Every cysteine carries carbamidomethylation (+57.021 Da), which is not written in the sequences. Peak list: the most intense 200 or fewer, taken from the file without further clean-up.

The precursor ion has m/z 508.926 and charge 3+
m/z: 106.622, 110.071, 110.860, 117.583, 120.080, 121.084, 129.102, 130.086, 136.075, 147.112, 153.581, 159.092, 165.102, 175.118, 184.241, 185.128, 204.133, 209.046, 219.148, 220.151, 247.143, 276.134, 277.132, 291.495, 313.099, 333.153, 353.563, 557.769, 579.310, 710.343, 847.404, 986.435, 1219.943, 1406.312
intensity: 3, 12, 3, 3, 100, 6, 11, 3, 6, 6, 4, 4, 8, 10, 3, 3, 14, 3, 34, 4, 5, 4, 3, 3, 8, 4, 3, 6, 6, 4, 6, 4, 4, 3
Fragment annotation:
ion	m/z
imm H	110.071
imm F	120.080
imm F 13C	121.084
y1-H2O	129.102
y1-NH3	130.086
y1	147.112
y2	204.133
a2	219.148
a2 13C	220.151
b2	247.143
int. FQ	276.134
int. FQG	333.153
y10-NH3++	557.769
y5	579.310
y6	710.343
y7	847.404
ID: FVFQGVHMLFDGK
Posterior probability: 99%
Elemental formula: C73H105N17O17S
Calculated monoisotopic mass: 1523.7595 Da
Share of listed intensity explained: 75%
Bond coverage: 6 of 12
From protein: Cobalamin synthesis protein P47K (NITMOv2_3459, A0A0K2GFX8)
Residues: 275-287
Precursor neutral mass: 1523.756 Da
Order taken from the database: F1-V2, F3-V6, L9-D11

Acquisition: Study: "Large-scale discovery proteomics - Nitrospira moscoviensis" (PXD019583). The sample analysed here came from Nitrospira moscoviensis. Sample details: run type: fraction series; strain: M-1; genome: NZ_CP011801.1; material: cells; medium: NOB mineral salts medium with nitrite; setting: membrane bioreactor, steady state; extract: soluble protein fraction, high pH reversed-phase fractionated; fraction: high pH fraction 8. Enzyme: trypsin. Source instrument: Q Exactive.